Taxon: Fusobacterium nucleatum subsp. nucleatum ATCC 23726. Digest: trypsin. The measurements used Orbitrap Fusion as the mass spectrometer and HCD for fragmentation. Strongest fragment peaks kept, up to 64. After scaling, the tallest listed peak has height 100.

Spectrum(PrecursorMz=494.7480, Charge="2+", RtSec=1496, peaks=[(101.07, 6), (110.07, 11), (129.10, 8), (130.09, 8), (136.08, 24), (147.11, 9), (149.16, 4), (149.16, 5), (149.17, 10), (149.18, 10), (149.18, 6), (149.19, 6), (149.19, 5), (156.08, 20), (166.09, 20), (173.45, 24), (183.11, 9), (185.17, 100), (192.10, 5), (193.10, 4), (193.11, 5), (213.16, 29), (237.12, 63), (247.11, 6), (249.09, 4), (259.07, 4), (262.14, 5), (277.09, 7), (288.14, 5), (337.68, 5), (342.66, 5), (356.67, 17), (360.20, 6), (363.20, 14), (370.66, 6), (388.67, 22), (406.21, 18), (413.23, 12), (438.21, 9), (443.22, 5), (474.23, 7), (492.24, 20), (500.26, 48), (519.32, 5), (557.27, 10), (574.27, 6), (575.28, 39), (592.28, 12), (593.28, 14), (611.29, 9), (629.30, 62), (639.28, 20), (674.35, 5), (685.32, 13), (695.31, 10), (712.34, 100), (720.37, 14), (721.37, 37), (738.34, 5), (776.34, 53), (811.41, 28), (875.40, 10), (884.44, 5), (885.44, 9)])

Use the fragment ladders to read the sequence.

Since the precursor at m/z 494.7480 has charge 2+, its neutral mass is 987.481 Da.

y series | from C-terminus | start H2O + H+ (19.018):
y1 156.08: +137.06 = H
y3 413.23: +257.15 = a mass that would fit E + K, or R + T
y4 500.26: +87.03 = S
y5 629.30: +129.04 = E
y6 776.34: +147.04 = M(+15.99)
y7 875.40: +99.06 = V
Subtracting the last y ion from MH+: 113.09 = L/I

The b-ion series, read from the N-terminus, with a start of 1.007 (one proton):
b2 213.16: +212.15 = a mass that would fit L/I + V
b3 360.20: +147.04 = M(+15.99)

So far the sequence reads LVM[Oxidation]ES{257.15}H, with masses in place of the unread parts. Mass does not tell L from I, so L stands for either.

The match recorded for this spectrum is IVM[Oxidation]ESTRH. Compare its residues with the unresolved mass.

257.15: TR, 257.149 by calculation
The whole peptide comes to 987.481 Da, against 987.481 measured.

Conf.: 99%
Fragment ions:
- 185.17: a2
- 712.34: y6-CH4SO
- 629.30: y5
- 776.34: y6
- 500.26: y4
- 213.16: b2
- 811.41: y7-CH4SO
- 388.67: y6++
- 156.08: y1
- 406.21: y7-CH4SO++
- 356.67: y6-CH4SO++
- 413.23: y3
- 110.07: imm H
- 875.40: y7
- 611.29: y5-H2O
- 438.21: y7++
- 474.23: internal ESTR
- 360.20: b3